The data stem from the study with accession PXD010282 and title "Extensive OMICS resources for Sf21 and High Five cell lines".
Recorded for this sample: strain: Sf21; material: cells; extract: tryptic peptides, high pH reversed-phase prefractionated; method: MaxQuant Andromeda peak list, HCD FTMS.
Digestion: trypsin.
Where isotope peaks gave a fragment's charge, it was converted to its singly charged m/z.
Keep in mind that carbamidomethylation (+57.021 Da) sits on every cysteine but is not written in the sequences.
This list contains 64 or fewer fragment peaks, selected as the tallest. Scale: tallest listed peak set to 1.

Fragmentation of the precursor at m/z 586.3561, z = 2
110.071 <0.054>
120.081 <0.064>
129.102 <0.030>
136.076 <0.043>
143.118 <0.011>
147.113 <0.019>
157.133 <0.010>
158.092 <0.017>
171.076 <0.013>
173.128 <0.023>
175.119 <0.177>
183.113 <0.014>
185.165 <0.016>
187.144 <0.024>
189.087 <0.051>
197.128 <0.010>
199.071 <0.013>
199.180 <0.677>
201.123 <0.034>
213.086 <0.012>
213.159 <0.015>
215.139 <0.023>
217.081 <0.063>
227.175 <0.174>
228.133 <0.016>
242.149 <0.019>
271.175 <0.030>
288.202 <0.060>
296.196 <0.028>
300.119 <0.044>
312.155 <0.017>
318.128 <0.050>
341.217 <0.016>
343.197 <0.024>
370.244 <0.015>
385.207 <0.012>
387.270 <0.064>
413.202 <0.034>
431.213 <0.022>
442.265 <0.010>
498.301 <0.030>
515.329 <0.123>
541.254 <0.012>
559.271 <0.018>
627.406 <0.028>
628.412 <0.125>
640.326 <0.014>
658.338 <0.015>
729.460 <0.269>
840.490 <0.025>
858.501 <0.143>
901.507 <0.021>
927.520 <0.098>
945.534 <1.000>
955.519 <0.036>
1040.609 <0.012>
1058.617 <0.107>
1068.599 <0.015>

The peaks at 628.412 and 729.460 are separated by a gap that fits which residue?
Here the gap is 101.048, a match for threonine (T) with its residue mass of 101.048.

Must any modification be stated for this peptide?
No modifications to list.

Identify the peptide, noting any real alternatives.
LLSETLQVIR (confident)

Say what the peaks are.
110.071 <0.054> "n/a"
120.081 <0.064> "n/a"
129.102 <0.030> "n/a"
136.076 <0.043> "n/a"
143.118 <0.011> "n/a"
147.113 <0.019> "n/a"
157.133 <0.010> "n/a"
158.092 <0.017> "y1-NH3"
171.076 <0.013> "n/a"
173.128 <0.023> "int LS-CO"
175.119 <0.177> "y1"
183.113 <0.014> "int LS-H2O"
185.165 <0.016> "int VI-CO"
187.144 <0.024> "int TL-CO"
189.087 <0.051> "int SE-CO"
197.128 <0.010> "int TL-H2O"
199.071 <0.013> "int SE-H2O"
199.180 <0.677> "a2"
201.123 <0.034> "int LS"
213.086 <0.012> "n/a"
213.159 <0.015> "int VI"
215.139 <0.023> "int TL"
217.081 <0.063> "int SE"
227.175 <0.174> "b2"
228.133 <0.016> "int QV"
242.149 <0.019> "int LQ"
271.175 <0.030> "y2-NH3"
288.202 <0.060> "y2"
296.196 <0.028> "b3-H2O"
300.119 <0.044> "int SET-H2O"
312.155 <0.017> "n/a"
318.128 <0.050> "int SET"
341.217 <0.016> "int LQV"
343.197 <0.024> "int TLQ"
370.244 <0.015> "y3-NH3"
385.207 <0.012> "n/a"
387.270 <0.064> "y3"
413.202 <0.034> "n/a"
431.213 <0.022> "int LSET"
442.265 <0.010> "int TLQV"
498.301 <0.030> "y4-NH3"
515.329 <0.123> "y4"
541.254 <0.012> "n/a"
559.271 <0.018> "n/a"
627.406 <0.028> "n/a"
628.412 <0.125> "y5"
640.326 <0.014> "n/a"
658.338 <0.015> "n/a"
729.460 <0.269> "y6"
840.490 <0.025> "y7-H2O"
858.501 <0.143> "y7"
901.507 <0.021> "n/a"
927.520 <0.098> "y8-H2O"
945.534 <1.000> "y8"
955.519 <0.036> "n/a"
1040.609 <0.012> "y9-H2O"
1058.617 <0.107> "y9"
1068.599 <0.015> "n/a"

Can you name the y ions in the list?
y1, y2, y3, y4, y5, y6, y7, y8 and y9.

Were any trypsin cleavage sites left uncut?
The peptide contains none.

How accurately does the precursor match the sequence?
Calculated m/z 586.3559 implies an error of +0.4 ppm.

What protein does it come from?
SFRICE_018626 (SFRICE_018626, A0A2H1VV26, Spodoptera frugiperda), residues 215 to 224 (other genes whose proteins hold it: 1).